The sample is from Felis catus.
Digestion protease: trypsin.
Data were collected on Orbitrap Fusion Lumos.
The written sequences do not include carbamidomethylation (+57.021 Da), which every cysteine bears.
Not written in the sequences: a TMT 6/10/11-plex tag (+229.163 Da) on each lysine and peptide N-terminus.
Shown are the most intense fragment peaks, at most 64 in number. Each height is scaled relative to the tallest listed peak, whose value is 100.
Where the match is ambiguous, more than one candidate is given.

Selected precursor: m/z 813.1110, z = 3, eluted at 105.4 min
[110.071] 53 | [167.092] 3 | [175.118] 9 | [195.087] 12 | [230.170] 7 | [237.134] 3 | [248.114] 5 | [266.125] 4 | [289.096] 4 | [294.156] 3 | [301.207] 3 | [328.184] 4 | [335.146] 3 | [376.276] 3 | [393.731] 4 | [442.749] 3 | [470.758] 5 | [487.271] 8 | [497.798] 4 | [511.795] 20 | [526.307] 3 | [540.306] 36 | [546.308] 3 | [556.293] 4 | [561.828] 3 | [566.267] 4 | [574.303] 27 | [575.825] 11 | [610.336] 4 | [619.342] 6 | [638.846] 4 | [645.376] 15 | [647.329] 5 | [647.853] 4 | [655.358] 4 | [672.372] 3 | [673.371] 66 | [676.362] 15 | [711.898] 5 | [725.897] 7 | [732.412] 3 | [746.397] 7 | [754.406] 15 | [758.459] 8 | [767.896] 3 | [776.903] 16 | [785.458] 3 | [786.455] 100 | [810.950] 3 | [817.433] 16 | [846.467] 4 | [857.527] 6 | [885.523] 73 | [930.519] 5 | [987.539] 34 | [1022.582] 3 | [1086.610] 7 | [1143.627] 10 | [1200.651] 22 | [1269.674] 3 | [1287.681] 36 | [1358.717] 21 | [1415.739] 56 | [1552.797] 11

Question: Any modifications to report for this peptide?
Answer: No.

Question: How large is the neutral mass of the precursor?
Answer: 2436.311 Da, which is the difference m/z − 1.00728 multiplied by 3.

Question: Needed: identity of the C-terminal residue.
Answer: R, arginine.

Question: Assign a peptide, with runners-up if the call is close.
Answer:
1) AGESVLVHGASGGVGLAVCQIAR	confident

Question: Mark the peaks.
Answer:
ion	m/z
y1	175.118
y5	647.329
y6	746.397
y7	817.433
y8	930.519
y9	987.539
y10	1086.610
y11	1143.627
y12	1200.651
y13	1287.681
y14	1358.717
y15	1415.739
y16	1552.797
y16(2+)	776.903
b1	301.207
b3	487.271
b4	574.303
b5	673.371
b6	786.455
b7	885.523
b8	1022.582
b8(2+)	511.795
b9(2+)	540.306
b10(2+)	575.825
b11(2+)	619.342
b12(2+)	647.853
b13(2+)	676.362
b14(2+)	725.897
b15(2+)	754.406
b16(2+)	810.950
b17(2+)	846.467
y13-H2O	1269.674
y16-H2O(2+)	767.896
b4-H2O	556.293
b5-H2O	655.358
b11-H2O(2+)	610.336
b12-H2O(2+)	638.846
a4	546.308
a5	645.376
a6	758.459
a7	857.527
int. HG-CO	167.092
int. HG	195.087
int. VH	237.134
int. HGA	266.125
int. CQ	289.096
int. VHG	294.156
H immonium	110.071
intact tag	230.170

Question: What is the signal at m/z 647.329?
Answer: At m/z 647.329: y5, corresponding to the last 5 residues (CQIAR), charge 1+.

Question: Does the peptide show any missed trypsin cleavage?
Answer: None present.

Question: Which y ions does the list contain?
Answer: y1, y5, y6, y7, y8, y9, y10, y11, y12, y13, y14, y15 and y16.